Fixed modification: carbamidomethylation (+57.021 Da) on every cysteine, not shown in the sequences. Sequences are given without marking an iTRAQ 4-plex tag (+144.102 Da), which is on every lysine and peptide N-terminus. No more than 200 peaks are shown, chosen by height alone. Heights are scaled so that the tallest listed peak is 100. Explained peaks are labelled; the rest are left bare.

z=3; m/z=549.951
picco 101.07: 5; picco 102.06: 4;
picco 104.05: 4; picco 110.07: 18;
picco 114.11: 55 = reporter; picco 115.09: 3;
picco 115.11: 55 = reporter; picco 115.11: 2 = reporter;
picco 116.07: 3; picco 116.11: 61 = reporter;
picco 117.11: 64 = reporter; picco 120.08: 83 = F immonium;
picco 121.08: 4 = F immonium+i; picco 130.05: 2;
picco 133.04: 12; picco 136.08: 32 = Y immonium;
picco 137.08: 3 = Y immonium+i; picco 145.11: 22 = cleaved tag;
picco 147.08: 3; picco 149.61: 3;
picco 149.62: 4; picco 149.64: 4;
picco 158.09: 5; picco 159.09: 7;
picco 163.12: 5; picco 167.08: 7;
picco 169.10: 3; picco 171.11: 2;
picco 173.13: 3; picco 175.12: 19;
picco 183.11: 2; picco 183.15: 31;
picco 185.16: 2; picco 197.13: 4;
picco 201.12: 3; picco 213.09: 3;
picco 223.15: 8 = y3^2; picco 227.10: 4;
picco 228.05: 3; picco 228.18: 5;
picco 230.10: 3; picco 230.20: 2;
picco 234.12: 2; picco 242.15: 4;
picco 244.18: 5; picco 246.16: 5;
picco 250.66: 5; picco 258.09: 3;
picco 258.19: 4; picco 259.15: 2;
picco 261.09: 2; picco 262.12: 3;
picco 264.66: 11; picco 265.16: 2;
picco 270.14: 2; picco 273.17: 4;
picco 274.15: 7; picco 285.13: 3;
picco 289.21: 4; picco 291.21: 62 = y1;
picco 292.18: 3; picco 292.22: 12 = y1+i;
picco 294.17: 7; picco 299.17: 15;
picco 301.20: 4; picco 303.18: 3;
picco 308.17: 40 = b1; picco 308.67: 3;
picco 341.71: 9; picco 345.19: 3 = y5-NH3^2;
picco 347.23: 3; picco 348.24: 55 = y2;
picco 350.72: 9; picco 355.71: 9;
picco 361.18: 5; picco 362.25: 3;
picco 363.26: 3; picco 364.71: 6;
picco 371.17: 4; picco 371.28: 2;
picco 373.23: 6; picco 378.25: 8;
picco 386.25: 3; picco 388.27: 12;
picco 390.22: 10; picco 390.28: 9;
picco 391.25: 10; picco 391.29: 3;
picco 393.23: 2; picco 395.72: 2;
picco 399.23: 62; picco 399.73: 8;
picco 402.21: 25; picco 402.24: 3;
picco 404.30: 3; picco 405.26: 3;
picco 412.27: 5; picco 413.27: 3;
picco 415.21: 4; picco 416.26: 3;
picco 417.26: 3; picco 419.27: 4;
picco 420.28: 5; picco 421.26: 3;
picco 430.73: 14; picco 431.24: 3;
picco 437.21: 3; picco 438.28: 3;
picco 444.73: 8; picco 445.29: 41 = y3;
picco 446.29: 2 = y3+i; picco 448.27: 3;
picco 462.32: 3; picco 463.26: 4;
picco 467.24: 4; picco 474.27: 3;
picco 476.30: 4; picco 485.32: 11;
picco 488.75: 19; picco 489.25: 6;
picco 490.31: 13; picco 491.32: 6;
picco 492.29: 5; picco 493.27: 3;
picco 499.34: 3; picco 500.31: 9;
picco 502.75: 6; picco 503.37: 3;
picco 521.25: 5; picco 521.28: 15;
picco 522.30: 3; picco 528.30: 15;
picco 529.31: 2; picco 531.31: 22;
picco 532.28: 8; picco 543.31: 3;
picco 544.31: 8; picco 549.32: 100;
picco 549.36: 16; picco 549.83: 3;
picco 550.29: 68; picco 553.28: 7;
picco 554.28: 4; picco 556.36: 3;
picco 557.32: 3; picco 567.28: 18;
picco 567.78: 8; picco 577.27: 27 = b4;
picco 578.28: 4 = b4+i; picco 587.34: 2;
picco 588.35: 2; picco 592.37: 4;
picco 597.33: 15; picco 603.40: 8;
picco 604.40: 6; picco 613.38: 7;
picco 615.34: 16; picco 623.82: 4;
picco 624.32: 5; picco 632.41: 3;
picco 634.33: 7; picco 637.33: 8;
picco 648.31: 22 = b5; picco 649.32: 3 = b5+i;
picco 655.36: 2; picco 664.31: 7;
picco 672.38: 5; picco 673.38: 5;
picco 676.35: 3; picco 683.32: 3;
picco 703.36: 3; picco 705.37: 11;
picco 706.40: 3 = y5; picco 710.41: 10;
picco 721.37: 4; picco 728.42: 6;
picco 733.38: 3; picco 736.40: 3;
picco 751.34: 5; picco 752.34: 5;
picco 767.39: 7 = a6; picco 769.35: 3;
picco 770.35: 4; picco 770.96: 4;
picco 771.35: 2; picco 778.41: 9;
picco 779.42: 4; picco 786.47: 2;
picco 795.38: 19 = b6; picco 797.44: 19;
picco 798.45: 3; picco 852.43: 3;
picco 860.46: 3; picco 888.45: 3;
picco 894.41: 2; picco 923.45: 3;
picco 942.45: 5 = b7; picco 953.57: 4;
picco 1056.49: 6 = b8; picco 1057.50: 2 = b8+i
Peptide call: YGPDAFFNFPGK
Confidence in the match: 99%
PTMs: only the fixed ones; Chemical formula: C75[13C]6H110N16[15N]2O19; Monoisotopic mass: 1646.8337 Da; Explained intensity: 37%; Backbone bonds with an ion: 9 of 11; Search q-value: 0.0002; Organism: Mus musculus

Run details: Sample organism: Mus musculus. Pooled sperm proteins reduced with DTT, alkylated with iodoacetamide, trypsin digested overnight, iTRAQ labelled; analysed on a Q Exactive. The sample: material: sperm; itraq mix: Cmtm4 knockout and wild type. The protease used was trypsin. Instrument | Q Exactive.